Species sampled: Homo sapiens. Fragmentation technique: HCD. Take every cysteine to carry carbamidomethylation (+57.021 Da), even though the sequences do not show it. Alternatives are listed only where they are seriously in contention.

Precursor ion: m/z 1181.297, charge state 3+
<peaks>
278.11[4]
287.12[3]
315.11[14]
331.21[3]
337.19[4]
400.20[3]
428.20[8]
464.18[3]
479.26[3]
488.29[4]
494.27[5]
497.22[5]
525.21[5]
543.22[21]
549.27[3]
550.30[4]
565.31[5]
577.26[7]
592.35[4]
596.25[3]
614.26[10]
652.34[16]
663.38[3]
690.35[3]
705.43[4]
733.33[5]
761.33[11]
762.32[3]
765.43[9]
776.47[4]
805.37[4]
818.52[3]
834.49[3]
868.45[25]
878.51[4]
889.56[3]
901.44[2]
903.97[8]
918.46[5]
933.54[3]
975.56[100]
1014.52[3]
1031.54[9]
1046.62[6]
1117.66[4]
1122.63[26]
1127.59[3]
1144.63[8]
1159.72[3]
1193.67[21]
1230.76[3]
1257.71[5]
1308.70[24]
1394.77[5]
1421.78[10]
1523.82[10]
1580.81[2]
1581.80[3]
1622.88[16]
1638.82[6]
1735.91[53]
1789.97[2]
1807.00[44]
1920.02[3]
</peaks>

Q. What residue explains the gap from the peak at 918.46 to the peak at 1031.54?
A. Peak-to-peak difference 113.08; matches leucine or isoleucine (L/I), residue mass 113.08.

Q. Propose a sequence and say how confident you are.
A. ADYNLLDLLLIHEVLAPGCLDAFPLLSAYVGR
Match probability: 99%

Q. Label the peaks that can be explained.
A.
331.21: y3
494.27: y4
565.31: y5
652.34: y6
765.43: y7
878.51: y8
975.56: y9
488.29: y9 2+
1122.63: y10
1193.67: y11
1308.70: y12
1421.78: y13
1581.80: y14
1638.82: y15
868.45: y16 2+
903.97: y17 2+
1920.02: y18
464.18: b4
577.26: b5
690.35: b6
805.37: b7
918.46: b8
1031.54: b9
1144.63: b10
1257.71: b11
1394.77: b12
1523.82: b13
1622.88: b14
1807.00: b16
901.44: b8-NH3
1014.52: b9-NH3
1127.59: b10-NH3
1789.97: b16-NH3
549.27: a5
278.11: int(YN)
315.11: int(PGC)
428.20: int(PGCL)
479.26: int(IHEV)
543.22: int(PGCLD)
614.26: int(PGCLDA)